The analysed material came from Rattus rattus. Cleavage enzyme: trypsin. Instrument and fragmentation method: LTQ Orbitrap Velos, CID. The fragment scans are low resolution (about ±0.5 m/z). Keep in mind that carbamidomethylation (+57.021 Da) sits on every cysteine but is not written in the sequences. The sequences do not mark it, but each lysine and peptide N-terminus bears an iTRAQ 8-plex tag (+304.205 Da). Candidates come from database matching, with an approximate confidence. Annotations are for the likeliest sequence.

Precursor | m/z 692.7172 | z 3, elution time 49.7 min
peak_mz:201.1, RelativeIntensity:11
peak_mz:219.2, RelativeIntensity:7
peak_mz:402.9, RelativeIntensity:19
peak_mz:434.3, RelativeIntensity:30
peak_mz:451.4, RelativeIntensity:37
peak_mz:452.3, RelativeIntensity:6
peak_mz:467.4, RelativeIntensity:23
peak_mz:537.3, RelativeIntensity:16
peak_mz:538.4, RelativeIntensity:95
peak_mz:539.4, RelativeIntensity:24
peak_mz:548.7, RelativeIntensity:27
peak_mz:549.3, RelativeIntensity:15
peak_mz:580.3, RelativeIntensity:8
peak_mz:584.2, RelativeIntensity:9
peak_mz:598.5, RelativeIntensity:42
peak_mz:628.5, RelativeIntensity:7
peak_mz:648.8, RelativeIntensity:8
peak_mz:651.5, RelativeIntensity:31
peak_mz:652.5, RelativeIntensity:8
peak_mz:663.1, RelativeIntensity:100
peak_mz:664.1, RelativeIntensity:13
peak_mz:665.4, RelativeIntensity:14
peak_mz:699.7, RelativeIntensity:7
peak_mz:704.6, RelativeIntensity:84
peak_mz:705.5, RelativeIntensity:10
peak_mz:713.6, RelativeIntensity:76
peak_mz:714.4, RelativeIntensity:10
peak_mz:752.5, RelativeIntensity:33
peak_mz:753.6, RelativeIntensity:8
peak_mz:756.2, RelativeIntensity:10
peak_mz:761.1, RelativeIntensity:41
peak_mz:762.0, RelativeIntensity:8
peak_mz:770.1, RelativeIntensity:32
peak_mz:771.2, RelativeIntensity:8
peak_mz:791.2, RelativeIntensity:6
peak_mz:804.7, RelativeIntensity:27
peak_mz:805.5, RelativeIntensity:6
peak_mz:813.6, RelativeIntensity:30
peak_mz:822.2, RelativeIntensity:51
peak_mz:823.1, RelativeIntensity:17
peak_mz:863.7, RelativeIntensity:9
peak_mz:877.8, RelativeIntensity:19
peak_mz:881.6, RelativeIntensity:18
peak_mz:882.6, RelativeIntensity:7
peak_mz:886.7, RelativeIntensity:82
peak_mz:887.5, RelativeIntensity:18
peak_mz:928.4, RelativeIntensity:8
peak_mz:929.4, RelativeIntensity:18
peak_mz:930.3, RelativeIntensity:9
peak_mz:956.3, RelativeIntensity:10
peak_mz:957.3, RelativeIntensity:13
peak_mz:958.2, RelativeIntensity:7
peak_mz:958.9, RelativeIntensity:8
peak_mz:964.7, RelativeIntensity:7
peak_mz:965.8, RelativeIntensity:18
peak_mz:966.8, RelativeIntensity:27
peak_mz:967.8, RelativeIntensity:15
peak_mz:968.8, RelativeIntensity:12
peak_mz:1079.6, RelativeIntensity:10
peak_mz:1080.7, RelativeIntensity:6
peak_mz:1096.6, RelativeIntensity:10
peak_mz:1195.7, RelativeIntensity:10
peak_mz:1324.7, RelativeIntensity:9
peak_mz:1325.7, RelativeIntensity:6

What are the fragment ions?
451.4 y1
538.4 y2
651.5 y3
752.5 y4
881.6 y5
822.2 y11++
434.3 b1
402.9 b4++
467.4 b5++
1096.6 b6
1195.7 b7
598.5 b7++
1324.7 b8
663.1 b8++
713.6 b9++
770.1 b10++
1079.6 b6-NH3
704.6 b9-H2O++
761.1 b10-H2O++
548.7 y11+++ or b6++
804.7 b11-H2O++ or b4
452.3 y1 M+1
539.4 y2 M+1
652.5 y3 M+1
753.6 y4 M+1
882.6 y5 M+1
1080.7 b6-NH3 M+1
1325.7 b8 M+1

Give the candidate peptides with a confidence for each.
1. EVRDEYVETLSK	confident